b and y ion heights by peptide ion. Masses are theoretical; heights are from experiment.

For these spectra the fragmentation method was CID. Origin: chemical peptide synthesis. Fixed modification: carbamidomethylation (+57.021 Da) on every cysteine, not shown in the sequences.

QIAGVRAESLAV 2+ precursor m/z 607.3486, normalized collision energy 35
(189.123,7) y2;
(242.150,2) b2;
(302.207,3) y3;
(313.187,3) b3;
(370.208,2) b4;
(389.239,7) y4;
(413.233,1) b8++;
(451.259,2) y9++;
(456.749,13) b9++;
(469.277,7) b5;
(486.777,2) y10++;
(513.291,46) b10++;
(518.282,5) y5;
(543.319,3) y11++;
(548.809,100) b11++;
(589.319,19) y6;
(625.378,7) b6;
(696.415,5) b7;
(745.420,10) y7;
(825.458,25) b8;
(844.489,4) y8;
(901.510,11) y9;
(912.490,12) b9;
(972.547,3) y10;
(1025.574,35) b10;
(1096.611,7) b11

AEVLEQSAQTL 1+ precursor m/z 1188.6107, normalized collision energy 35
(413.239,2) b4;
(542.282,7) b5;
(647.336,7) y6;
(670.341,20) b6;
(757.373,18) b7;
(776.378,3) y7;
(828.410,46) b8;
(889.463,6) y8;
(956.468,52) b9;
(988.531,3) y9;
(1057.516,100) b10

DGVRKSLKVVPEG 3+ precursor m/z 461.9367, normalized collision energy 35
(302.135,20) y3;
(371.229,3) y7++;
(378.722,3) b7++;
(414.745,3) y8++;
(428.225,100) b4;
(442.769,10) b8++;
(492.303,7) b9++;
(541.838,77) b10++;
(556.320,13) b5;
(590.364,37) b11++;
(606.377,10) y11++;
(643.352,3) b6;
(654.885,80) b12++

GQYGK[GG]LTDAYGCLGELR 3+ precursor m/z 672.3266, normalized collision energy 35
(288.203,10) y2;
(349.151,5) b3;
(374.195,4) y6++;
(402.705,5) y7++;
(406.172,1) b4;
(417.246,8) y3;
(474.267,42) y4;
(484.237,15) y8++;
(489.238,3) b8++;
(519.755,6) y9++;
(524.757,8) b9++;
(577.269,7) y10++;
(587.351,14) y5;
(606.288,22) b10++;
(627.793,15) y11++;
(634.799,10) b11++;
(648.310,7) b5;
(684.335,4) y12++;
(714.814,8) b12++;
(747.382,11) y6;
(761.394,9) b6;
(771.356,22) b13++;
(799.867,3) b14++;
(804.403,42) y7;
(805.404,22) y13++;
(833.914,32) y14++;
(862.442,5) b7;
(864.388,11) b15++;
(915.446,100) y15++;
(920.930,3) b16++;
(967.467,9) y8;
(977.469,2) b8;
(979.475,1) y16++;
(1038.504,1) y9;
(1048.506,6) b9;
(1153.531,1) y10;
(1211.569,3) b10

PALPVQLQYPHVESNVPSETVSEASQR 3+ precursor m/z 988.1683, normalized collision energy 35
(282.181,1) b3;
(390.210,2) y3;
(461.247,3) y4;
(478.302,3) b5;
(590.289,2) y5;
(595.786,6) y11++;
(606.361,3) b6;
(622.843,1) b11++;
(645.320,2) y12++;
(672.377,2) b12++;
(677.321,10) y6;
(702.342,1) y13++;
(719.445,5) b7;
(736.898,2) b13++;
(776.390,5) y7;
(780.414,3) b14++;
(837.436,12) b15++;
(847.504,7) b8;
(877.437,6) y8;
(886.970,41) b16++;
(928.443,3) y17++;
(935.497,1) b17++;
(976.969,15) y18++;
(979.013,4) b18++;
(1006.480,2) y9;
(1010.567,6) b9;
(1043.534,2) b19++;
(1058.501,15) y19++;
(1093.512,3) y10;
(1122.530,6) y20++;
(1143.592,4) b21++;
(1179.072,3) y21++;
(1187.108,2) b22++;
(1190.565,84) y11;
(1243.101,4) y22++;
(1244.679,3) b11;
(1251.629,2) b23++;
(1287.148,3) b24++;
(1289.633,5) y12;
(1292.635,2) y23++;
(1330.664,1) b25++;
(1341.162,100) y24++;
(1343.747,5) b12;
(1394.693,2) b26++;
(1397.704,4) y25++;
(1403.676,3) y13;
(1433.223,2) y26++;
(1490.708,5) y14;
(1619.751,6) y15;
(1718.819,2) y16;
(1772.933,2) b16

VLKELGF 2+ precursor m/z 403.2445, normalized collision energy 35
(166.086,8) y1;
(213.160,26) b2;
(223.108,6) y2;
(353.710,3) y6++;
(583.381,7) b5;
(593.329,100) y5;
(640.403,8) b6;
(706.413,14) y6

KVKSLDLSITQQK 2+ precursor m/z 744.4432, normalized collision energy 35
(228.171,6) b2;
(275.171,6) y2;
(356.266,26) b3;
(392.750,11) b7++;
(403.230,6) y3;
(409.243,2) y7++;
(436.266,1) b8++;
(443.298,5) b4;
(466.756,4) y8++;
(492.808,2) b9++;
(504.278,40) y4;
(523.298,2) y9++;
(543.332,12) b10++;
(556.382,18) b5;
(566.814,2) y10++;
(607.361,9) b11++;
(617.362,19) y5;
(630.862,67) y11++;
(671.409,100) b6;
(680.396,93) y12++;
(704.394,53) y6;
(784.493,30) b7;
(817.478,94) y7;
(871.525,15) b8;
(932.505,55) y8;
(984.609,34) b9;
(1045.589,36) y9;
(1085.656,23) b10;
(1132.621,93) y10;
(1213.715,25) b11;
(1260.716,25) y11;
(1341.774,8) b12;
(1359.784,10) y12

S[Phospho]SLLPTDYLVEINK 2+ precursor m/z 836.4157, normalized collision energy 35
(261.156,2) y2;
(368.122,42) b3;
(374.240,3) y3;
(481.206,9) b4;
(503.282,11) y4;
(596.316,6) y10++;
(602.351,5) y5;
(652.858,16) y11++;
(709.401,1) y12++;
(715.435,3) y6;
(794.333,2) b7;
(878.498,4) y7;
(993.525,2) y8;
(1094.573,1) y9;
(1169.549,3) b10;
(1191.626,100) y10;
(1298.592,2) b11;
(1304.710,14) y11;
(1411.676,2) b12

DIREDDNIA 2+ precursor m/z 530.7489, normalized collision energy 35
(385.219,2) b3;
(429.683,4) b7++;
(486.225,100) b8++;
(514.262,2) b4;
(744.316,2) b6;
(832.380,2) y7;
(858.359,27) b7;
(971.443,2) b8

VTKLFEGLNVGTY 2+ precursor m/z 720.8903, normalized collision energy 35
(283.129,7) y2;
(329.218,4) b3;
(340.150,13) y3;
(439.219,8) y4;
(442.302,12) b4;
(501.785,3) b9++;
(551.319,4) b10++;
(553.262,44) y5;
(579.830,2) b11++;
(589.371,30) b5;
(620.832,5) y11++;
(630.353,16) b12++;
(666.346,6) y6;
(671.356,6) y12++;
(775.435,8) b7;
(852.410,35) y8;
(888.519,100) b8;
(999.478,17) y9;
(1002.562,30) b9;
(1101.630,54) b10;
(1112.562,13) y10;
(1158.652,15) b11;
(1240.657,7) y11;
(1259.699,6) b12

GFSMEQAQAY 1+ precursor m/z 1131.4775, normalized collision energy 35
(552.212,3) b5;
(580.273,5) y5;
(680.271,9) b6;
(709.315,2) y6;
(751.308,27) b7;
(840.356,2) y7;
(879.367,39) b8;
(927.388,3) y8;
(950.404,100) b9

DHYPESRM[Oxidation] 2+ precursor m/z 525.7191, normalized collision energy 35
(253.093,19) b2;
(399.676,7) y6++;
(409.186,8) y3;
(416.156,43) b3;
(443.196,2) b7++;
(468.206,15) y7++;
(538.229,1) y4;
(635.282,100) y5;
(642.252,4) b5;
(798.345,31) y6;
(885.385,1) b7

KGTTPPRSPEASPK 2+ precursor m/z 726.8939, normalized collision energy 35
(244.166,18) y2;
(287.171,3) b3;
(331.198,8) y3;
(388.219,5) b4;
(402.235,14) y4;
(526.280,1) b10++;
(531.277,2) y5;
(533.288,5) y10++;
(561.799,7) b11++;
(582.325,3) b6;
(583.812,6) y11++;
(605.315,23) b12++;
(628.330,8) y6;
(634.336,18) y12++;
(653.841,34) b13++;
(662.846,100) y13++;
(715.362,8) y7;
(738.426,4) b7;
(825.458,7) b8;
(871.463,1) y8;
(968.516,8) y9;
(1051.553,46) b10;
(1065.569,71) y10;
(1122.590,22) b11;
(1166.616,8) y11;
(1209.622,40) b12;
(1267.664,3) y12;
(1306.675,2) b13;
(1324.686,7) y13

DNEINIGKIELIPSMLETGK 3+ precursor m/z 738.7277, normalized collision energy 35
(359.120,1) b3;
(431.721,32) y8++;
(434.225,2) y4;
(472.204,2) b4;
(488.263,4) y9++;
(544.805,3) y10++;
(547.309,3) y5;
(563.791,5) b10++;
(586.247,1) b5;
(609.326,2) y11++;
(620.333,27) b11++;
(665.868,1) y12++;
(676.875,80) b12++;
(678.349,28) y6;
(699.331,6) b6;
(725.401,4) b13++;
(729.915,4) y13++;
(758.426,3) y14++;
(765.381,6) y7;
(768.917,2) b14++;
(834.437,2) b15++;
(862.434,100) y8;
(871.990,5) y16++;
(884.447,2) b8;
(890.979,5) b16++;
(928.532,4) y17++;
(955.501,2) b17++;
(975.518,6) y9;
(993.053,1) y18++;
(997.531,3) b9;
(1088.602,4) y10;
(1126.574,4) b10;
(1239.658,9) b11;
(1352.742,11) b12